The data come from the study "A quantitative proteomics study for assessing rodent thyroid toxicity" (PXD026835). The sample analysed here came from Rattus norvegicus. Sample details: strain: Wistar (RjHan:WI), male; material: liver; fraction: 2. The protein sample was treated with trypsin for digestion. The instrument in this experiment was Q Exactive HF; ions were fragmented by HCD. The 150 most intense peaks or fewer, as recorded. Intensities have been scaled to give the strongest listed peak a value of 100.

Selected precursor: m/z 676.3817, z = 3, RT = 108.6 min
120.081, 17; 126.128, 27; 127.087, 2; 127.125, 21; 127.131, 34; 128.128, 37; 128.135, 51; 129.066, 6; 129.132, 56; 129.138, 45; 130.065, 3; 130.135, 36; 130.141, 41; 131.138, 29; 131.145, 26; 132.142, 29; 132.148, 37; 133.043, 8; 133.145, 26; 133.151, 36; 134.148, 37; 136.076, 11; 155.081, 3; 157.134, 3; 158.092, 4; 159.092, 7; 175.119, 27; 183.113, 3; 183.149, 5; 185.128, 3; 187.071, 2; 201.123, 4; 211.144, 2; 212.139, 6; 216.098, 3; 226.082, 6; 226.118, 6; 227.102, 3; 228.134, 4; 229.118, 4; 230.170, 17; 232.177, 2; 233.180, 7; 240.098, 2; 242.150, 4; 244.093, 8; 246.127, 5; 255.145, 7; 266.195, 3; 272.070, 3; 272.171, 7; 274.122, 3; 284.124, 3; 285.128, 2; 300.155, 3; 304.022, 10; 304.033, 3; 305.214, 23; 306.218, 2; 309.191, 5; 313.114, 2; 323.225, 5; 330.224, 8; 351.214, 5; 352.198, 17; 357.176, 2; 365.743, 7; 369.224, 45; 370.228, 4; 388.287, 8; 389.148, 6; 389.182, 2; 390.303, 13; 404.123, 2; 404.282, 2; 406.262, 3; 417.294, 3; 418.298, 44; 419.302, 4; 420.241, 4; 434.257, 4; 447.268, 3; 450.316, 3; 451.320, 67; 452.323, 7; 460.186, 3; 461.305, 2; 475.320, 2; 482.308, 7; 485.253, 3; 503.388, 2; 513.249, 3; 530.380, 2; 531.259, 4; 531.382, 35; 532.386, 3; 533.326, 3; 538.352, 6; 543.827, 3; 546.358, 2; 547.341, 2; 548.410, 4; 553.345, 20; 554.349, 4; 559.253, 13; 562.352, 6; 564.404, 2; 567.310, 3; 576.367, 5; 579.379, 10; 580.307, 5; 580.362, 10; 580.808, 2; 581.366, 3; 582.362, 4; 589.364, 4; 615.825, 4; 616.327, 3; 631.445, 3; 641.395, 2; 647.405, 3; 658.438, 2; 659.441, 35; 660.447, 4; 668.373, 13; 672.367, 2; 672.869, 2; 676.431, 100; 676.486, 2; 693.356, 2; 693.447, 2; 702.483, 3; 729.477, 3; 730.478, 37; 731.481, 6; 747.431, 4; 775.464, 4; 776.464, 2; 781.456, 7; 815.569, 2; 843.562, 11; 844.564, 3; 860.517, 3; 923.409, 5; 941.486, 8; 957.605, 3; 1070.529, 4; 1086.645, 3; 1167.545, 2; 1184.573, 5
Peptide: [TMTpro]-IIQALNEC[Carbamidomethyl]LDALPPR
Est. probability: 99%
Mods: a TMTpro tag on the N-terminus and carbamidomethylation on C8
Calculated monoisotopic mass: 2026.1206 Da
Bonds covered: 14 of 14
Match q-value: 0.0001
Residues whose order the peaks leave open: none
Annotated peaks: 126.128 = tag reporter | 127.125 = tag reporter | 127.131 = tag reporter | 128.128 = tag reporter | 128.135 = tag reporter | 129.132 = tag reporter | 129.138 = tag reporter | 130.135 = tag reporter | 130.141 = tag reporter | 131.138 = tag reporter | 131.145 = tag reporter | 132.142 = tag reporter | 132.148 = tag reporter | 133.043 = Imm-C(cam) | 133.145 = tag reporter | 133.151 = tag reporter | 134.148 = tag reporter | 157.134 = int(AL-CO) | 158.092 = y1-NH3 | 175.119 = y1 | 183.149 = int(LP-CO) | 185.128 = int(AL) | 187.071 = int(DA) | 201.123 = int(LD-CO) | 211.144 = int(LP) | 216.098 = int(NE-CO) | 226.082 = int(NE-H2O) | 228.134 = int(LN) | 229.118 = int(LD) | 242.150 = int(IQ) | 244.093 = int(NE) | 246.127 = int(C[Carbamidomethyl]L-CO) | 255.145 = y2-NH3 | 272.171 = y2 | 274.122 = int(C[Carbamidomethyl]L) | 300.155 = int(LDA) | 305.214 = cleaved tag | 306.218 = cleaved tag isotope | 351.214 = y3-H2O | 352.198 = y3-NH3 | 357.176 = int(LNE) | 369.224 = y3 | 370.228 = y3 isotope | 389.148 = int(C[Carbamidomethyl]LD) | 390.303 = a1 | 404.123 = int(NEC[Carbamidomethyl]) | 418.298 = b1 | 419.302 = b1 isotope | 460.186 = int(C[Carbamidomethyl]LDA) | 482.308 = y4 | 503.388 = a2 | 531.382 = b2 | 532.386 = b2 isotope | 553.345 = y5 | 554.349 = y5 isotope | 631.445 = a3 | 659.441 = b3 | 660.447 = b3 isotope | 668.373 = y6 | 702.483 = a4 | 730.478 = b4 | 731.481 = b4 isotope | 781.456 = y7 | 815.569 = a5 | 843.562 = b5 | 844.564 = b5 isotope | 941.486 = y8 | 957.605 = b6 | 1070.529 = y9 | 1086.645 = b7 | 1167.545 = y10-NH3 | 1184.573 = y10